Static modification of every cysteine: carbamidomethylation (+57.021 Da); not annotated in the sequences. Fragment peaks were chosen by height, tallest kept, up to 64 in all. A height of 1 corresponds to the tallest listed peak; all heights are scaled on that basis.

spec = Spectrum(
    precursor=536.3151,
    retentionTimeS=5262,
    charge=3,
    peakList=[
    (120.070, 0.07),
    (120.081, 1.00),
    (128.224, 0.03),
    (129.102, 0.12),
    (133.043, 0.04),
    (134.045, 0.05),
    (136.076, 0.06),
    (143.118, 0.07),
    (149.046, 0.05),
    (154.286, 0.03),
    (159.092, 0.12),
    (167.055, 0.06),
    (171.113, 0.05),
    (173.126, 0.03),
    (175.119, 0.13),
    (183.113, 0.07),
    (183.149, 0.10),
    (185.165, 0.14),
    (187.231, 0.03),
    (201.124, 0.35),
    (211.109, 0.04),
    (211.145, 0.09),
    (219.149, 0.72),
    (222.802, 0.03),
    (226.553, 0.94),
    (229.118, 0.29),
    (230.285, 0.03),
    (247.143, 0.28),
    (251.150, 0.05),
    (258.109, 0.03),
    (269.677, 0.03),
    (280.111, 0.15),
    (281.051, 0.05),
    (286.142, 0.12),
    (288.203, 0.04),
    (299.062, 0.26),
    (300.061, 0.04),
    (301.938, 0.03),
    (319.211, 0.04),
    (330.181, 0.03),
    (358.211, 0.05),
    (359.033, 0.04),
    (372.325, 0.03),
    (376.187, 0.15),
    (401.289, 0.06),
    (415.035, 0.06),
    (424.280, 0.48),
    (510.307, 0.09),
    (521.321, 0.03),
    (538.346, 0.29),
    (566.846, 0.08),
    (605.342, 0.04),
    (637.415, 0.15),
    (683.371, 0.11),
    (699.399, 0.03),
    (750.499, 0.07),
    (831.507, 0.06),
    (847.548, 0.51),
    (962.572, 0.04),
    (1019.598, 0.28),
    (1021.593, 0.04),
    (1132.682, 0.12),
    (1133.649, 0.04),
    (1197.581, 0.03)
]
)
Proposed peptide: FVEVIGDPLVHLIR
How sure: 0.99
PTMs: none
Molecular formula: C76H123N19O19
Calculated mass: 1605.9243 Da
Mass error: -0.5 ppm
Intensity explained: 66%
Bond coverage: 12 of 13
Source protein: Chemotaxis protein CheA (Ferpe_0477, H9UAS3)
Location: 402-415
Neutral mass: 1605.923 Da
Cleavage: one end was not made by the enzyme
Matched peaks:
ion	m/z
immonium F	120.08
int. IG-CO	143.12
int. IG	171.11
y1	175.12
int. PL-CO	183.15
int. VE-CO	201.12
int. VE-H2O	211.11
int. PL	211.15
a2	219.15
int. VE	229.12
b2	247.14
int. HL	251.15
y4 2+	269.68
int. IGD	286.14
y2	288.20
y5 2+	319.21
b3	376.19
y3	401.29
y7 2+	424.28
y9 2+	510.31
y4-NH3	521.32
y4	538.35
y10 2+	566.85
y5	637.42
y6	750.50
y7	847.55
y8	962.57
y9	1019.60
y10	1132.68

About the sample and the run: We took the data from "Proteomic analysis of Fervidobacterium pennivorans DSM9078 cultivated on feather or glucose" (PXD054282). The sample originates from Fervidobacterium pennivorans DSM 9078. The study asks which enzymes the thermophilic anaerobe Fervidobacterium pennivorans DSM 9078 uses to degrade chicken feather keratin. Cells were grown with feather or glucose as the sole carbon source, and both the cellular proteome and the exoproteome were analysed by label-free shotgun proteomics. Conditions of this sample: strain: DSM 9078; genome: CP003260. Digestion enzyme: trypsin. The instrument in this experiment was Orbitrap Exploris 480.